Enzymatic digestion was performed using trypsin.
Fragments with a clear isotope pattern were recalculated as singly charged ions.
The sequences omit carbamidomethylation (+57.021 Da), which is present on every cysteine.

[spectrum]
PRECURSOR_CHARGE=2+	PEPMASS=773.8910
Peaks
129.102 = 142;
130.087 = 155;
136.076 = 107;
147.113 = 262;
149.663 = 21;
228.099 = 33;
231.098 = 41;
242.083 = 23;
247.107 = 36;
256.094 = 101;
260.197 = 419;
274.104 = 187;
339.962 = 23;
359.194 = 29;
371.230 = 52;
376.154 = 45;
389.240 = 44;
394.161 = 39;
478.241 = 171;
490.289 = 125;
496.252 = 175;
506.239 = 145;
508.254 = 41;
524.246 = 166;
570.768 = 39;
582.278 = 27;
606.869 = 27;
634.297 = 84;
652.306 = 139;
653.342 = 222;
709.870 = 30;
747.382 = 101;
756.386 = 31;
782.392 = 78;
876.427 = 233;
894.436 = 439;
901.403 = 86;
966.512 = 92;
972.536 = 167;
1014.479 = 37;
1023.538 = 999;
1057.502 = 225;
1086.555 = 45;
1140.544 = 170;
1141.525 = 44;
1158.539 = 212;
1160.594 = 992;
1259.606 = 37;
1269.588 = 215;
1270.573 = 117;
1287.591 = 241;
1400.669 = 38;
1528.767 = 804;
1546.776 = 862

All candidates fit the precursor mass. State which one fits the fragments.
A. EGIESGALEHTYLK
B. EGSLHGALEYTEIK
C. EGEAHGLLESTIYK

Select B (EGSLHGALEYTEIK). b and y ions that find a matching peak: 4 for A, 17 for B and 2 for C.

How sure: 0.99
Matched peaks: 147.113 is y1, 260.197 is y2, 389.240 is y3, 490.289 is y4, 653.342 is y5, 782.392 is y6, 966.512 is y8, 1023.538 is y9, 1160.594 is y10, 274.104 is b3, 524.246 is b5, 652.306 is b7, 894.436 is b9, 1057.502 is b10, 1158.539 is b11, 1287.591 is b12, 1400.669 is b13, 129.102 is y1-H2O, 130.087 is y1-NH3, 371.230 is y3-H2O, 256.094 is b3-H2O, 506.239 is b5-H2O, 634.297 is b7-H2O, 747.382 is b8-H2O, 876.427 is b9-H2O, 1140.544 is b11-H2O, 570.768 is b11-H2O²⁺, 1269.588 is b12-H2O, 496.252 is a5, 1546.776 is p, 231.098 is internal-TE, 376.154 is internal-EYT-H2O, 394.161 is internal-EYT, 136.076 is imm(Y)